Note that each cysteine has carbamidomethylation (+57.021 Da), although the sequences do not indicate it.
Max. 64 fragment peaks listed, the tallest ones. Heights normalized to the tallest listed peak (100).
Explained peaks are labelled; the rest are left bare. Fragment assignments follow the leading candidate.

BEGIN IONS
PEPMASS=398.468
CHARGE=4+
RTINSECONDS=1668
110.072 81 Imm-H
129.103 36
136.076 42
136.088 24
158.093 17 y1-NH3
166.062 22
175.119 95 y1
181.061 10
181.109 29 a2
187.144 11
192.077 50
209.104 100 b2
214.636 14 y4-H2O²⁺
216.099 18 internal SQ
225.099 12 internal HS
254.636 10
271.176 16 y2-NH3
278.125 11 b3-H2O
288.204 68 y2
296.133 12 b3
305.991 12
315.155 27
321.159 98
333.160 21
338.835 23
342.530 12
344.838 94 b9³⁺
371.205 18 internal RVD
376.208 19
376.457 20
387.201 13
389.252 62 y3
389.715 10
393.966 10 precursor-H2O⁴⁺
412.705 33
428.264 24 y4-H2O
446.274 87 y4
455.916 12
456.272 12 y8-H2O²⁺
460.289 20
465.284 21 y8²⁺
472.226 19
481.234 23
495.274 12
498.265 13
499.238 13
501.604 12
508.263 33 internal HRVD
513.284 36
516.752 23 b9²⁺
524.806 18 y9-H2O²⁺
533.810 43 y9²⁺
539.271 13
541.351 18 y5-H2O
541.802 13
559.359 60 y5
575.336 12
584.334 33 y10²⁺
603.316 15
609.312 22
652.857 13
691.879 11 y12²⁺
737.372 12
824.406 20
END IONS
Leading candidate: AHSQTHRVDLGTLR
Match probability: 99%
Modifications: none
Calculated mass: 1589.8386 Da
Matched intensity: 57%
Bond coverage: 10 of 13
Neutral mass: 1589.843 Da
Order taken from the database: A1-H2, R7-D9

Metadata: Derived from Homo sapiens. Fragmentation was carried out by HCD.